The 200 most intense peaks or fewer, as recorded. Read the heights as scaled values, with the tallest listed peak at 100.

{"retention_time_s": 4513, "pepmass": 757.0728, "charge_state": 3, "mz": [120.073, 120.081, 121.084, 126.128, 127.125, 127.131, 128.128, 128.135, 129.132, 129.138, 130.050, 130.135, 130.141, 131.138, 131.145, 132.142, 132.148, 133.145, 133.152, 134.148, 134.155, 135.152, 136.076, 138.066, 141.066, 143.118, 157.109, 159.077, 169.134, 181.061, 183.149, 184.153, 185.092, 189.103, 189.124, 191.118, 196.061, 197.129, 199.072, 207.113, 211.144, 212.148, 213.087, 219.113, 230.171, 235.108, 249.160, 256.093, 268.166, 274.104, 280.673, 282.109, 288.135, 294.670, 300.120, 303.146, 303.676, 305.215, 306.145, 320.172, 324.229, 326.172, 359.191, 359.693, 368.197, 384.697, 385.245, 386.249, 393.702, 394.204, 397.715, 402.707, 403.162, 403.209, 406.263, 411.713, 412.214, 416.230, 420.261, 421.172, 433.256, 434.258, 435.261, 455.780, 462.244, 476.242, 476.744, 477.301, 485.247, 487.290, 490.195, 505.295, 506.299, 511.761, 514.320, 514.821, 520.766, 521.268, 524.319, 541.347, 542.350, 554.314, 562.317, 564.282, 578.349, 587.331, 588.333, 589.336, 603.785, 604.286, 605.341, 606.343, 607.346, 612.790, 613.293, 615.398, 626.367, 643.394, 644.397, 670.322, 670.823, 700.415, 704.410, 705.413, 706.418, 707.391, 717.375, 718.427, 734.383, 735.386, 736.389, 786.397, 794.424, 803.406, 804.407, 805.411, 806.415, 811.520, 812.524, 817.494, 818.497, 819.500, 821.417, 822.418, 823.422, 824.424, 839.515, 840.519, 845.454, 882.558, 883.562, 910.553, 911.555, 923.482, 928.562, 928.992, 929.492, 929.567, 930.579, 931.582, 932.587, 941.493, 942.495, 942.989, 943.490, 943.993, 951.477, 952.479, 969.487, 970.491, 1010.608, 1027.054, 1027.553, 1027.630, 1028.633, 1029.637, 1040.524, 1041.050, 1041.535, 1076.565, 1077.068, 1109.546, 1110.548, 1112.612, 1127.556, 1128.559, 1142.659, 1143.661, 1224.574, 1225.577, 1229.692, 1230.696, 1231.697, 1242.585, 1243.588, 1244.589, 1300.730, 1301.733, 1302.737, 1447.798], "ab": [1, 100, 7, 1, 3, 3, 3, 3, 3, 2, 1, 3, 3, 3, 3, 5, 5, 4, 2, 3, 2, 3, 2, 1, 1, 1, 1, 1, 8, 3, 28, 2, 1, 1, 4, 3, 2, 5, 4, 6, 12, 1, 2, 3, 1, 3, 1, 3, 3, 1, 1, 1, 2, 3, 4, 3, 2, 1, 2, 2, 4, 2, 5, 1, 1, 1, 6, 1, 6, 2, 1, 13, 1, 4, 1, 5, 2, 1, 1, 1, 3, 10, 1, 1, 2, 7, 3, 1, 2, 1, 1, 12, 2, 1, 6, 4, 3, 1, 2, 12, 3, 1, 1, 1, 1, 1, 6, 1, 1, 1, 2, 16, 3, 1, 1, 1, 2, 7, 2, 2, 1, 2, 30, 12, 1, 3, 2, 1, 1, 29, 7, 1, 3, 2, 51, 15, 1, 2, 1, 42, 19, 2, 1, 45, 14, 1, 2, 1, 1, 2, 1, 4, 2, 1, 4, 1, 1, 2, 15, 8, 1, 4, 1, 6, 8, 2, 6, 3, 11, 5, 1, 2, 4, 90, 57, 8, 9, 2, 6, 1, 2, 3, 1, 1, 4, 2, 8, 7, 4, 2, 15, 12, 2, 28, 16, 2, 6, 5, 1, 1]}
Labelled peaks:
* 189.124 = y2
* 385.245 = y4
* 541.347 = y5
* 704.410 = y6
* 817.494 = y7
* 930.579 = y8
* 1027.630 = y9
* 514.320 = y9^2
* 1142.659 = y10
* 1229.692 = y11
* 1300.730 = y12
* 1447.798 = y13
* 434.258 = b1
* 505.295 = b2
* 606.343 = b3
* 735.386 = b4
* 822.418 = b5
* 969.487 = b6
* 1040.524 = b7
* 1127.556 = b8
* 1242.585 = b9
* 942.989 = b14^2
* 1041.050 = b16^2
* 1076.565 = b17^2
* 524.319 = y5-17
* 1010.608 = y9-17
* 487.290 = b2-18
* 588.333 = b3-18
* 717.375 = b4-18
* 804.407 = b5-18
* 951.477 = b6-18
* 1109.546 = b8-18
* 1224.574 = b9-18
* 406.263 = a1
* 477.301 = a2
* 578.349 = a3
* 707.391 = a4
* 794.424 = a5
* 941.493 = a6
* 141.066 = internal AS-18
* 159.077 = internal AS
* 169.134 = internal PV-28
* 183.149 = internal PI-28
* 185.092 = internal DP-28
* 191.118 = internal FA-28
* 197.129 = internal PV
* 207.113 = internal SF-28
* 211.144 = internal PI
* 213.087 = internal DP
* 219.113 = internal FA
* 235.108 = internal SF
* 256.093 = internal ASD-18
* 268.166 = internal PVA
* 274.104 = internal ASD
* 282.109 = internal SDP-18
* 288.135 = internal SFA-18
* 300.120 = internal SDP
* 306.145 = internal SFA
* 320.172 = internal YR
* 324.229 = internal PIL
* 326.172 = internal DPI
* 421.172 = internal FASD
* 433.256 = internal LYR
* 643.394 = internal PILYR
* 120.081 = F immonium
* 136.076 = Y immonium
* 305.215 = tag ion
* 126.128 = reporter ion
* 127.125 = reporter ion
* 127.131 = reporter ion
* 128.128 = reporter ion
* 128.135 = reporter ion
* 129.132 = reporter ion
* 129.138 = reporter ion
* 130.135 = reporter ion
* 130.141 = reporter ion
* 131.138 = reporter ion
* 131.145 = reporter ion
* 132.142 = reporter ion
* 132.148 = reporter ion
* 133.145 = reporter ion
* 133.152 = reporter ion
* 134.148 = reporter ion
* 134.155 = reporter ion
* 135.152 = reporter ion
* 121.084 = F immonium M+1
* 184.153 = internal PI-28 M+1
* 212.148 = internal PI M+1
* 386.249 = y4 M+1
* 435.261 = b1 M+1
* 506.299 = b2 M+1
* 514.821 = y9^2 M+1
* 542.350 = y5 M+1
* 589.336 = b3-18 M+1
* 607.346 = b3 M+1
* 644.397 = internal PILYR M+1
* 705.413 = y6 M+1
* 706.418 = y6 M+2
* 736.389 = b4 M+1
* 805.411 = b5-18 M+1
* 806.415 = b5-18 M+2
* 818.497 = y7 M+1
* 819.500 = y7 M+2
* 823.422 = b5 M+1
* 824.424 = b5 M+2
* 931.582 = y8 M+1
* 932.587 = y8 M+2
* 942.495 = a6 M+1
* 943.490 = b14^2 M+1
* 943.993 = b14^2 M+2
* 952.479 = b6-18 M+1
* 970.491 = b6 M+1
* 1028.633 = y9 M+1
* 1029.637 = y9 M+2
* 1041.535 = b7 M+1
* 1077.068 = b17^2 M+1
* 1110.548 = b8-18 M+1
* 1128.559 = b8 M+1
* 1143.661 = y10 M+1
* 1225.577 = b9-18 M+1
* 1230.696 = y11 M+1
* 1231.697 = y11 M+2
* 1243.588 = b9 M+1
* 1244.589 = b9 M+2
* 1301.733 = y12 M+1
* 1302.737 = y12 M+2
Candidate peptides:
  (tmtpro)-EATESFASDPILYRPVAV: firm
Monoisotopic mass: 2268.1963 Da | Precursor mass error: +0.1 ppm | Share of listed intensity explained: 87% | Cleavages seen: 16 of 17 | From protein: Pyruvate kinase PKM (Pkm, P52480) | Position in protein: 93-110 | Organism: Mus musculus | Observed mass: 2268.197 Da | Termini: one end was not made by the enzyme

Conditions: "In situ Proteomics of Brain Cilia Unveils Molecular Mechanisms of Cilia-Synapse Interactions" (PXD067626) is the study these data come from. Sample source (organism): Mus musculus. Sample conditions: extract: streptavidin-enriched biotinylated proteins; fraction: fraction 4. Digest: trypsin. The fragmentation method was HCD.